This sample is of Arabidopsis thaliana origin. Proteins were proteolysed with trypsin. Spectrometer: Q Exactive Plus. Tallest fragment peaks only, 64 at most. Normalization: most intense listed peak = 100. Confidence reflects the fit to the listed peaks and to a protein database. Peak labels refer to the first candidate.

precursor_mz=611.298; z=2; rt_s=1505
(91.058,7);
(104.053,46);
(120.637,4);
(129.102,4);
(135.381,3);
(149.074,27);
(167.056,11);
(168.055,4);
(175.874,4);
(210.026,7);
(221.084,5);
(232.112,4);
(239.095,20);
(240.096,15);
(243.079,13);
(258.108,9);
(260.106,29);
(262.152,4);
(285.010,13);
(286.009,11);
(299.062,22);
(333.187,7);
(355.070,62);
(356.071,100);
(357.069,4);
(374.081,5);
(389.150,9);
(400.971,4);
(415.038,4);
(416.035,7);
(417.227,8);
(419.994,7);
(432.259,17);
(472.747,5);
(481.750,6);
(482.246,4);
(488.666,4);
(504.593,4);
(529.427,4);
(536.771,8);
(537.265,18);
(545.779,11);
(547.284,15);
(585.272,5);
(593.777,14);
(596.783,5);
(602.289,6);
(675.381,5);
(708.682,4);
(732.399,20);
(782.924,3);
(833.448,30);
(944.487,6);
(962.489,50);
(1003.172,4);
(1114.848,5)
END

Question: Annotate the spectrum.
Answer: {"262.152": "y2+", "333.187": "y3+", "432.259": "y4+", "547.284": "y5+", "675.381": "y6+", "732.399": "y7+", "833.448": "y8+", "417.227": "y8++", "962.489": "y9+", "481.750": "y9++", "545.779": "y10++", "260.106": "b2+", "389.150": "b3+", "944.487": "y9-H2O+", "472.747": "y9-H2O++", "536.771": "y10-H2O++", "537.265": "y10-NH3++", "243.079": "b2-NH3+", "232.112": "a2+", "602.289": "precursor-H2O++", "240.096": "internal-QE-H2O", "258.108": "internal-QE", "104.053": "imm M"}

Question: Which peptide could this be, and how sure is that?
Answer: MQETGKDVASR
Conf.: very strong, 99%